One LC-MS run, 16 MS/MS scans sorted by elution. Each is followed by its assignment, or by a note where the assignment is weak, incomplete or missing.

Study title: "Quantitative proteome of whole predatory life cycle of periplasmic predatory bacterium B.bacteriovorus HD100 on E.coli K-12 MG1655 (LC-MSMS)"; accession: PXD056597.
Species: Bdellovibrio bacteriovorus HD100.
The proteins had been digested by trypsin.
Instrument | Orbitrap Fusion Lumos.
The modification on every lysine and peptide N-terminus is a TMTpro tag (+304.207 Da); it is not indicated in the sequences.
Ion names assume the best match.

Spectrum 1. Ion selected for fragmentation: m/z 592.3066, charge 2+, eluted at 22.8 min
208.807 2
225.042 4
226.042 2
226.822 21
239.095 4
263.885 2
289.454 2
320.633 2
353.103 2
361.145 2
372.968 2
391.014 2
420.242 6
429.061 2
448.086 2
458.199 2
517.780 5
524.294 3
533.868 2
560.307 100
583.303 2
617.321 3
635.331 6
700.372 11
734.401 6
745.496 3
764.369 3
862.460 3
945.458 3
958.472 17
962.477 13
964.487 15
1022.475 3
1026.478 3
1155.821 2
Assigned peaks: 420.242 -> b1; 560.307 -> precursor-CH4SO^2; 583.303 -> precursor-H2O^2; 617.321 -> b3-H2O; 635.331 -> b3; 700.372 -> y6-CH4SO; 734.401 -> b4; 764.369 -> y6; 862.460 -> b5
Rank 1: DQSVQM(ox)R, probability 0.90
Precursor mass error: -0.1 ppm
From protein: Flp pilus assembly protein TadC (tadC, Q6MQJ6)
Protein's organism: Bdellovibrio bacteriovorus

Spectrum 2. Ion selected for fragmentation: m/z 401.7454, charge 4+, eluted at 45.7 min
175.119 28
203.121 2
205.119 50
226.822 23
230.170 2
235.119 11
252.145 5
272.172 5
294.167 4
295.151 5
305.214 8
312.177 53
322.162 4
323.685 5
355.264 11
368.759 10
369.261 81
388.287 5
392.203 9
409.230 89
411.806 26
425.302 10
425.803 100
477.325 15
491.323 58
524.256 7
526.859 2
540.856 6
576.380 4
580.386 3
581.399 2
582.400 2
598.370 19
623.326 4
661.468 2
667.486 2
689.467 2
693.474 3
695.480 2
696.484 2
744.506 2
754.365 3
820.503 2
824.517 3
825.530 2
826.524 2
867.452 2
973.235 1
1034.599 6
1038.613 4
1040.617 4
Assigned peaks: 175.119 -> y1; 205.119 -> y3^2; 235.119 -> internal-PH; 294.167 -> y2-H2O; 295.151 -> y2-NH3; 305.214 -> intact tag; 312.177 -> y2; 369.261 -> b1^2; 392.203 -> y3-NH3; 409.230 -> y3; 425.803 -> b2^2; 491.323 -> b3^2; 524.256 -> y4; 540.856 -> b4^2; 598.370 -> b5^2; 623.326 -> y5; 754.365 -> y6; 867.452 -> y7
Rank 1: KLMVDPHR, probability 0.99
Precursor mass error: -0.0 ppm
From protein: ADP-heptose synthase (rfaE, Q6MPW9)
Protein's organism: Bdellovibrio bacteriovorus

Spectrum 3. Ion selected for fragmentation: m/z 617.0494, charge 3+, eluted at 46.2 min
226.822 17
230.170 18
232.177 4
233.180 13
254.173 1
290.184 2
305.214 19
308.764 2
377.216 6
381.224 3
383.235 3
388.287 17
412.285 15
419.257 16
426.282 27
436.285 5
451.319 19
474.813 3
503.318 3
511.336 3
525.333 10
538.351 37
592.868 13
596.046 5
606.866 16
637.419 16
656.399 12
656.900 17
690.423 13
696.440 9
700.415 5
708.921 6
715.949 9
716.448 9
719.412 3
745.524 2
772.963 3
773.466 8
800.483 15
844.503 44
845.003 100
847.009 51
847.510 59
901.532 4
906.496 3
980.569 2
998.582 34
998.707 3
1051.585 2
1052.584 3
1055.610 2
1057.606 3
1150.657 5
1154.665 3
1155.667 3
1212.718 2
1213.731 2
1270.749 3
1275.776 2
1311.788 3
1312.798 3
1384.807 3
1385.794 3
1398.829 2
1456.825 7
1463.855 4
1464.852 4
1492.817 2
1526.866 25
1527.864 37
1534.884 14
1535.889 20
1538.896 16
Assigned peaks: 305.214 -> intact tag; 419.257 -> b1; 426.282 -> b2^2; 451.319 -> y1; 474.813 -> b3^2; 525.333 -> b4^2; 538.351 -> y2; 606.866 -> b5^2; 637.419 -> y3; 656.399 -> b6^2; 656.900 -> b6^2 iso1; 715.949 -> y7^2; 716.448 -> y7^2 iso1; 800.483 -> y4; 901.532 -> y5; 980.569 -> y6-H2O; 998.582 -> y6; 1212.718 -> b5; 1213.731 -> b5 iso1; 1311.788 -> b6; 1312.798 -> b6 iso1; 1398.829 -> b7
Rank 1: NKPTYVSK, probability 0.99
Precursor mass error: -1.5 ppm
From protein: Putative hydrolase (Bd0963, Q6MP97)
Protein's organism: Bdellovibrio bacteriovorus

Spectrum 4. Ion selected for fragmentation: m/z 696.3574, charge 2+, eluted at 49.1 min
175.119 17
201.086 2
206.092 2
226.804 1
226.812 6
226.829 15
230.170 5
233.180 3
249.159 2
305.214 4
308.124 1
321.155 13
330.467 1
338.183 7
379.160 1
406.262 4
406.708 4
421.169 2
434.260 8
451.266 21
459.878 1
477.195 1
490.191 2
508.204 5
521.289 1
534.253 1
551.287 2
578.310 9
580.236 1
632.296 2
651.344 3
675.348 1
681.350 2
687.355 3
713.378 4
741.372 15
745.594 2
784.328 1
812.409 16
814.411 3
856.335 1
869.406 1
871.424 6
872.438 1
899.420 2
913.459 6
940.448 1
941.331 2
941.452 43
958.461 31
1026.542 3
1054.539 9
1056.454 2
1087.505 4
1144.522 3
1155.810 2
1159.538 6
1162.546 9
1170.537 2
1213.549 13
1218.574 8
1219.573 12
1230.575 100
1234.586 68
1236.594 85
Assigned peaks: 175.119 -> y1; 305.214 -> intact tag; 308.124 -> internal-SGY; 321.155 -> y2-NH3; 338.183 -> y2; 379.160 -> internal-SGYA; 406.262 -> a1; 421.169 -> internal-GYAE; 434.260 -> b1; 451.266 -> y3; 521.289 -> b2; 578.310 -> b3; 651.344 -> y5; 687.355 -> precursor-H2O^2; 713.378 -> a4; 741.372 -> b4; 812.409 -> b5; 814.411 -> y6; 871.424 -> y7; 913.459 -> a6; 940.448 -> y8-H2O; 941.452 -> b6; 958.461 -> y8; 1026.542 -> a7; 1054.539 -> b7
Rank 1: ESGYAEIYR, probability 0.99
Precursor mass error: -3.7 ppm
From protein: Uncharacterized protein (Bd0075, Q6MRK3)
Protein's organism: Bdellovibrio bacteriovorus

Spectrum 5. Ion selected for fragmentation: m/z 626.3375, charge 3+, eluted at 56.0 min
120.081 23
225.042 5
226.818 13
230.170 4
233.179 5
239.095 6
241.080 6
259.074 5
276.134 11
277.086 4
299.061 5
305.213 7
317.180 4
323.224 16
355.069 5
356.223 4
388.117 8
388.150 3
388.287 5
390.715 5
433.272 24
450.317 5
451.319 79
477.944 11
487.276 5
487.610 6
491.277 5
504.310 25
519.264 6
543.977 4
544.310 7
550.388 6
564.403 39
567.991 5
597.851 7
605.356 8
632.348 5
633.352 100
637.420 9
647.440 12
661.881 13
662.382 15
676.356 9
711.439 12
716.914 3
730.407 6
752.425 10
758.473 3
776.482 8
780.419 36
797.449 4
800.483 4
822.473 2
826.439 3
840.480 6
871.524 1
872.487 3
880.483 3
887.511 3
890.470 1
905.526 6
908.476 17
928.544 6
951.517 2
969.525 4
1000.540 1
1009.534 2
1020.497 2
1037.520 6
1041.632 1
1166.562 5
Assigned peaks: 120.081 -> F immonium; 259.074 -> internal-EM(ox)-H2O; 276.134 -> internal-FQ; 277.086 -> internal-EM(ox); 305.213 -> intact tag; 356.223 -> y3^2; 433.272 -> b1; 451.319 -> y1; 504.310 -> b2; 564.403 -> y2; 605.356 -> a3; 633.352 -> b3; 647.440 -> y3-CH4SO; 711.439 -> y3; 752.425 -> a4; 776.482 -> y4-CH4SO; 780.419 -> b4; 822.473 -> y4-H2O; 840.480 -> y4; 880.483 -> a5; 890.470 -> b5-H2O; 905.526 -> y5-CH4SO; 908.476 -> b5; 951.517 -> y5-H2O; 969.525 -> y5; 1020.497 -> b6-NH3; 1037.520 -> b6; 1166.562 -> b7
Rank 1: QAEFQEEM(ox)LK, probability 0.99
Precursor mass error: +0.5 ppm
From protein: OmpH protein (ompH, Q6MMX8)
Protein's organism: Bdellovibrio bacteriovorus

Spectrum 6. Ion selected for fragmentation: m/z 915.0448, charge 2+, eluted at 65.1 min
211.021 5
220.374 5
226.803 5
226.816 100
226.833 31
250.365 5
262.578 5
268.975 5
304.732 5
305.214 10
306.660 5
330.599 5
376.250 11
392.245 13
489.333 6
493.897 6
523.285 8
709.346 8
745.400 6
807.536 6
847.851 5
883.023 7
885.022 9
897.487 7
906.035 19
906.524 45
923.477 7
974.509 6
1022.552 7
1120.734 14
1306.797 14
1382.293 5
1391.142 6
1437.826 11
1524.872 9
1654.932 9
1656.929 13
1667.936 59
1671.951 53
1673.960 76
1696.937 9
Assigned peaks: 305.214 -> intact tag; 392.245 -> b1; 523.285 -> b2; 709.346 -> b4; 807.536 -> y4; 906.035 -> precursor-H2O^2; 906.524 -> precursor-NH3^2; 923.477 -> b6; 1022.552 -> b7; 1120.734 -> y7; 1306.797 -> y9; 1437.826 -> y10
Rank 1: SMGETLVSLKR, probability 0.99
Precursor mass error: +0.7 ppm
From protein: Putative septation protein SpoVG (spoVG, Q6MJH6)
Protein's organism: Bdellovibrio bacteriovorus

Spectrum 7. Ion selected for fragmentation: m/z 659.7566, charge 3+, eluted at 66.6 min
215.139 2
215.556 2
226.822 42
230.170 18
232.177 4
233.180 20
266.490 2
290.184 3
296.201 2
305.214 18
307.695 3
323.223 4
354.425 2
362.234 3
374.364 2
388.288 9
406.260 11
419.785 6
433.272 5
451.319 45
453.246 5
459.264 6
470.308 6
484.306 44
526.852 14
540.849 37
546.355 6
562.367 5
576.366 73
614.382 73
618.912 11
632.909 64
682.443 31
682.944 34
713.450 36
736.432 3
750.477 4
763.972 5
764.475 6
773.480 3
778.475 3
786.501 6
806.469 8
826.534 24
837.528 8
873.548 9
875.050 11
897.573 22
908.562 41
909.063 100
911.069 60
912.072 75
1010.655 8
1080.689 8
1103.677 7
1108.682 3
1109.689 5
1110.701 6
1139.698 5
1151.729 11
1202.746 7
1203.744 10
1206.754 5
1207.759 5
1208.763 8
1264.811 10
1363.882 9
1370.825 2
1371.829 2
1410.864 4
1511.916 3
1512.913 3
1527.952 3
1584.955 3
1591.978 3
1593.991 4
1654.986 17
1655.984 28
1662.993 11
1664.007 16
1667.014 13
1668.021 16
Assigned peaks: 305.214 -> intact tag; 307.695 -> y2^2; 406.260 -> b1; 419.785 -> b2^2; 451.319 -> y1; 484.306 -> b3^2; 540.849 -> b4^2; 576.366 -> b5^2; 614.382 -> y2; 632.909 -> b6^2; 682.443 -> b7^2; 682.944 -> b7^2 iso1; 713.450 -> y3; 763.972 -> b8^2; 764.475 -> b8^2 iso1; 786.501 -> y8^2; 826.534 -> y4; 897.573 -> y5; 1010.655 -> y6; 1080.689 -> b4; 1139.698 -> y7; 1151.729 -> b5; 1264.811 -> b6; 1363.882 -> b7
Rank 1: TKEIALVYK, probability 0.99
Precursor mass error: -0.6 ppm
From protein: Uncharacterized protein (Bd2680, Q6MJT8)
Protein's organism: Bdellovibrio bacteriovorus

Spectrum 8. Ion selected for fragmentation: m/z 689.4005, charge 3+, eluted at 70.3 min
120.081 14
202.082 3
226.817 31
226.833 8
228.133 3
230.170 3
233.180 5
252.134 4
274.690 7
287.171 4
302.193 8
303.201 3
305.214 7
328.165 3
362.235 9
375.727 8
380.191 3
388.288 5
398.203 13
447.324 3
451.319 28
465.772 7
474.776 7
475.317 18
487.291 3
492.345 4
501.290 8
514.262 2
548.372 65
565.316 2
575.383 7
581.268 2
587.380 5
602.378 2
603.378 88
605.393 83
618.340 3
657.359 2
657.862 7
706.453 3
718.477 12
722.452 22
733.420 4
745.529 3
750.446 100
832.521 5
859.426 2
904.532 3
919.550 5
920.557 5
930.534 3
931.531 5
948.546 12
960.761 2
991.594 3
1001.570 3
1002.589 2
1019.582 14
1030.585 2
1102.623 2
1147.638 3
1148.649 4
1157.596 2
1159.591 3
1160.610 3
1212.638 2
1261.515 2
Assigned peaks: 120.081 -> F immonium; 202.082 -> internal-SN; 228.133 -> internal-NL; 274.690 -> y2^2; 303.201 -> y3^2; 305.214 -> intact tag; 362.235 -> b1; 398.203 -> internal-PTAQ; 447.324 -> a2; 451.319 -> y1; 475.317 -> b2; 548.372 -> y2; 575.383 -> a3; 587.380 -> y3-H2O; 603.378 -> b3; 605.393 -> y3; 718.477 -> y4; 722.452 -> a4; 733.420 -> b4-NH3; 750.446 -> b4; 832.521 -> y5; 919.550 -> y6; 920.557 -> a6; 930.534 -> b6-H2O; 948.546 -> b6; 991.594 -> a7; 1001.570 -> b7-H2O; 1019.582 -> b7; 1030.585 -> y7-NH3; 1147.638 -> b8
Rank 1: GLQFPTAQSNLGPK, probability 0.99
Precursor mass error: -1.0 ppm
From protein: Probable outer membrane protein (ompA, Q6MK00)
Protein's organism: Bdellovibrio bacteriovorus

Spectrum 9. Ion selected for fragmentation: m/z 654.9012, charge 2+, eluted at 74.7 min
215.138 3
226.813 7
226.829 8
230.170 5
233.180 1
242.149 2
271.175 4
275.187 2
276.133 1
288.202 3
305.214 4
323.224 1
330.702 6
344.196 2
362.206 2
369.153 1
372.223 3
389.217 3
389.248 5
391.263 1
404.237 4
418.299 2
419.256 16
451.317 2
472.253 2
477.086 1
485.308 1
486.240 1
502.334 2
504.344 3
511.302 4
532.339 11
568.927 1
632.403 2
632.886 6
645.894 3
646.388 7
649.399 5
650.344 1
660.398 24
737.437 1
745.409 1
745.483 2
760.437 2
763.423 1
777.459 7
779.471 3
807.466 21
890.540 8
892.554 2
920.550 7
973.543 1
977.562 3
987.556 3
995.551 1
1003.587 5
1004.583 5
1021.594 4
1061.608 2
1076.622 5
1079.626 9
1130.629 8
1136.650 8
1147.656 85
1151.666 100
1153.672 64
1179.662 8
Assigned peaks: 271.175 -> y2-NH3; 288.202 -> y2; 305.214 -> intact tag; 344.196 -> internal-FIT-H2O; 362.206 -> internal-FIT; 372.223 -> y3-NH3; 389.217 -> internal-IQF; 389.248 -> y3; 391.263 -> a1; 419.256 -> b1; 485.308 -> y4-NH3; 502.334 -> y4; 504.344 -> a2; 532.339 -> b2; 632.403 -> a3; 645.894 -> precursor-H2O^2; 646.388 -> precursor-NH3^2; 649.399 -> y5; 660.398 -> b3; 760.437 -> y6-NH3; 777.459 -> y6; 779.471 -> a4; 807.466 -> b4; 890.540 -> y7; 892.554 -> a5; 920.550 -> b5; 1003.587 -> b6-H2O; 1004.583 -> b6-H2O iso1; 1021.594 -> b6
Rank 1: NIQFITLR, probability 0.99
Precursor mass error: -0.6 ppm
From protein: Multifunctional fusion protein (rsfS, Q6MGS6)
Protein's organism: Bdellovibrio bacteriovorus

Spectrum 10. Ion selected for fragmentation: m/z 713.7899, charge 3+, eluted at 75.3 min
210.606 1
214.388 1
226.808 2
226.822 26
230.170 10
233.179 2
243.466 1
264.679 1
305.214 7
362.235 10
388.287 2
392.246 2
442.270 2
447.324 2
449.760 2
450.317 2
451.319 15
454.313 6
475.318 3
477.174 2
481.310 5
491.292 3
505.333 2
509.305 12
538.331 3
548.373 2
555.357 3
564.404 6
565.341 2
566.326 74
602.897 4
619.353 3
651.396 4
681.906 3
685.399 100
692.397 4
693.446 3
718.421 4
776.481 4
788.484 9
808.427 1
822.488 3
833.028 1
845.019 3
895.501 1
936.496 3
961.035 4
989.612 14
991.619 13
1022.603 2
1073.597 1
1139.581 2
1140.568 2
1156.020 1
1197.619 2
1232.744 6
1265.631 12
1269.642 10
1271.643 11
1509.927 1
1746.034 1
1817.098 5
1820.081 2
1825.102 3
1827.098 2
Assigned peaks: 305.214 -> intact tag; 362.235 -> b1; 447.324 -> a2; 451.319 -> y1; 454.313 -> b3^2; 475.318 -> b2; 564.404 -> y2; 602.897 -> b6^2; 693.446 -> y3; 788.484 -> b9^2; 822.488 -> y4; 833.028 -> y9^2; 845.019 -> b10^2; 1022.603 -> y6; 1232.744 -> y8
Rank 1: GIKPLSLEEIK, probability 0.99
Precursor mass error: -0.8 ppm
From protein: Methionine aminopeptidase (map, Q6MNC1)
Protein's organism: Bdellovibrio bacteriovorus

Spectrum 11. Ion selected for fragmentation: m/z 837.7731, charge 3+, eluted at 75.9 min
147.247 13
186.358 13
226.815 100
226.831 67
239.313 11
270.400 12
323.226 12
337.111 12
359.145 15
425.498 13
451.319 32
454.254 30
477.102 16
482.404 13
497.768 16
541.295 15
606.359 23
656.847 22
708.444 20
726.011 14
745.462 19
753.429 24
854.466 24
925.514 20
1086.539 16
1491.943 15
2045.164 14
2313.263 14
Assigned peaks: 451.319 -> y1; 606.359 -> b3; 753.429 -> b4; 854.466 -> b5; 925.514 -> b6; 1086.539 -> y7
Rank 1: MVAFTASSNVLGTNTDM(ox)K, probability 0.90
Precursor mass error: -1.2 ppm
From protein: Cysteine desulfurase (csdB, Q6MRA3)
Protein's organism: Bdellovibrio bacteriovorus

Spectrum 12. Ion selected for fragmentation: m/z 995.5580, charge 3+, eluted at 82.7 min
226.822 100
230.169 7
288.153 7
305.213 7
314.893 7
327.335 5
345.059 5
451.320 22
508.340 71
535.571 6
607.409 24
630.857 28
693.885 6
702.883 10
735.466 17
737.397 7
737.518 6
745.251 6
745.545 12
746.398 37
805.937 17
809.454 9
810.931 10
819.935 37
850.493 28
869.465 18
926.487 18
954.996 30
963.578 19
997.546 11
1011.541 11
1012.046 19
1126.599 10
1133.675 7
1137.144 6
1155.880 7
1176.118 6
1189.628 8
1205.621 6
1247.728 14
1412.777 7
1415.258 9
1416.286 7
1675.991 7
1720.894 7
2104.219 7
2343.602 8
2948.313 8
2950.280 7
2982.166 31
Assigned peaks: 305.213 -> intact tag; 451.320 -> y1; 508.340 -> y2; 607.409 -> y3; 630.857 -> b6^2; 693.885 -> b8-H2O^2; 702.883 -> b8^2; 735.466 -> y4; 737.397 -> b9-H2O^2; 737.518 -> b1; 746.398 -> b9^2; 810.931 -> b10-H2O^2; 819.935 -> b10^2; 850.493 -> y5; 869.465 -> b11^2; 926.487 -> b12^2; 954.996 -> b13^2; 963.578 -> y6; 1011.541 -> b14^2; 1012.046 -> b14^2 iso1; 1133.675 -> y8; 1189.628 -> b17^2; 1247.728 -> y9; 1720.894 -> b11-NH3
Rank 1: KYGTSDSGSFVNGLLDQVGK, probability 0.99
Precursor mass error: +2.9 ppm
From protein: Transcription antitermination protein NusB (nusB, Q6MNX9)
Protein's organism: Bdellovibrio bacteriovorus

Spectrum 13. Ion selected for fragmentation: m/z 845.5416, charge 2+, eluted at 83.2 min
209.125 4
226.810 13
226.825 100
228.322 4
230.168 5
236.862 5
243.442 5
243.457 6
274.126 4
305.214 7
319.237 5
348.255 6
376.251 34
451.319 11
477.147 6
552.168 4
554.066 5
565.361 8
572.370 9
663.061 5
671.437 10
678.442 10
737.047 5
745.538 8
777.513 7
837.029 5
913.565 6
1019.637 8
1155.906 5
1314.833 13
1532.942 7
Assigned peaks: 305.214 -> intact tag; 348.255 -> a1; 376.251 -> b1; 451.319 -> y1; 565.361 -> y2; 572.370 -> b3; 671.437 -> b4; 678.442 -> y3; 777.513 -> y4; 837.029 -> precursor-NH3^2; 913.565 -> b6; 1019.637 -> y6; 1314.833 -> y9
Rank 1: APVVIEVLNK, probability 0.99
Precursor mass error: +0.0 ppm
From protein: Activator of Hsp90 ATPase homologue 1/2-like C-terminal domain-containing protein (Bd3635, Q6MHB5)
Protein's organism: Bdellovibrio bacteriovorus

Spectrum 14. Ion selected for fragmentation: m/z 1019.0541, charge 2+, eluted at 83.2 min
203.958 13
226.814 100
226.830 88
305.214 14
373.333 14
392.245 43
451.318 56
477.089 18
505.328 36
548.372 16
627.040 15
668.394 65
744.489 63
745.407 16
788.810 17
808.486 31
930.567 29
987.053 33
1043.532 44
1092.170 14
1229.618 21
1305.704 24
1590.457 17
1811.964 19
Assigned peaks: 305.214 -> intact tag; 392.245 -> b1; 451.318 -> y1; 505.328 -> b2; 668.394 -> b3; 744.489 -> y4-CH4SO; 808.486 -> y4; 930.567 -> y5-CH4SO; 987.053 -> precursor-CH4SO^2; 1043.532 -> b6; 1229.618 -> b7; 1305.704 -> y8-CH4SO
Rank 1: SIYPYDWPM(ox)IK, probability 0.99
Precursor mass error: -0.1 ppm
From protein: 3-methyl-2-oxobutanoate dehydrogenase (2-methylpropanoyl-transferring) (Bd0974, Q6MP89)
Protein's organism: Bdellovibrio bacteriovorus

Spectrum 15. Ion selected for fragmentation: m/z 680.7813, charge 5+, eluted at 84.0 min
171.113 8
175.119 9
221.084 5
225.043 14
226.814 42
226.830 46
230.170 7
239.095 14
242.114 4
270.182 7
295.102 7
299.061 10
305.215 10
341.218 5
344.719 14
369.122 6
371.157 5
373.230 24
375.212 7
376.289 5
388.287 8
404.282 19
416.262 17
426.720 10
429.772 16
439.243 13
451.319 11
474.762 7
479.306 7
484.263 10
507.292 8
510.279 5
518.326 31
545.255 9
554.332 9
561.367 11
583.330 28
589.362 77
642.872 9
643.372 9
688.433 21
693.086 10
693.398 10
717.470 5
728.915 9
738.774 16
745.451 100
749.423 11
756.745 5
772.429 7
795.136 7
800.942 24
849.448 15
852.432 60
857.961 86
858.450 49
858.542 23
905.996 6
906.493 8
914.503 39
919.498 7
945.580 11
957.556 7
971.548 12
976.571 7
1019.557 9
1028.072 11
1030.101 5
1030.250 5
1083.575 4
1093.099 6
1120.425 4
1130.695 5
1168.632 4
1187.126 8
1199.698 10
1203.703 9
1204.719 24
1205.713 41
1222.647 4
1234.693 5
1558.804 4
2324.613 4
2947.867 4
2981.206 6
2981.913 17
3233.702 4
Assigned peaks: 171.113 -> internal-AV; 175.119 -> y1; 270.182 -> internal-VGL; 305.215 -> intact tag; 341.218 -> internal-NLI; 376.289 -> a1; 404.282 -> b1; 426.720 -> y8^2; 484.263 -> y4; 518.326 -> b2; 561.367 -> a3; 583.330 -> y5; 589.362 -> b3; 642.872 -> y9^2; 643.372 -> y9^2 iso1; 688.433 -> b4; 693.398 -> y10^2; 728.915 -> y11^2; 745.451 -> b5; 772.429 -> y12^2; 800.942 -> y13^2; 849.448 -> y14-NH3^2; 852.432 -> y8; 857.961 -> y14^2; 858.542 -> b6; 905.996 -> y15-NH3^2; 906.493 -> y15-NH3^2 iso1; 914.503 -> y15^2; 1019.557 -> y17-NH3^2; 1028.072 -> y17^2; 1083.575 -> y18-H2O^2; 1199.698 -> b10-NH3
Rank 1: VNAVGLVASTENLINGSATKPGDVHTAR, probability 0.99
Precursor mass error: -1.9 ppm
From protein: Probable cytosol aminopeptidase (pepA, Q6MH10)
Protein's organism: Bdellovibrio bacteriovorus

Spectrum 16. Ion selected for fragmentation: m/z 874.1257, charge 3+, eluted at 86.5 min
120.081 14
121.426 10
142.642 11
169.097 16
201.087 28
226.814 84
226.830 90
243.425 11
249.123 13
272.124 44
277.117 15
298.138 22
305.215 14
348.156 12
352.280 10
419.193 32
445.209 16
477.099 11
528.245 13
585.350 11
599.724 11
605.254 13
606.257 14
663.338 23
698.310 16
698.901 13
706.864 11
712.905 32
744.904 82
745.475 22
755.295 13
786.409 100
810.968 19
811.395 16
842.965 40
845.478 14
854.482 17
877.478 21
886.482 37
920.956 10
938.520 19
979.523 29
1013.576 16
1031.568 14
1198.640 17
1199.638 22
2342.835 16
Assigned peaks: 120.081 -> F immonium; 298.138 -> internal-PAE; 305.215 -> intact tag; 348.156 -> internal-AEF; 445.209 -> internal-PAEF; 663.338 -> y6; 698.310 -> b3; 744.904 -> b8^2; 811.395 -> b4; 842.965 -> b10^2; 877.478 -> b11-H2O^2; 886.482 -> b11^2; 979.523 -> b12^2
Rank 1: M(ox)MDITSGKPVSWPAEFTV, probability 0.70 / MM(ox)DITSGKPVSWPAEFTV, probability 0.20
From protein: Quinolinate synthase (nadA, Q6MH28)
Protein's organism: Bdellovibrio bacteriovorus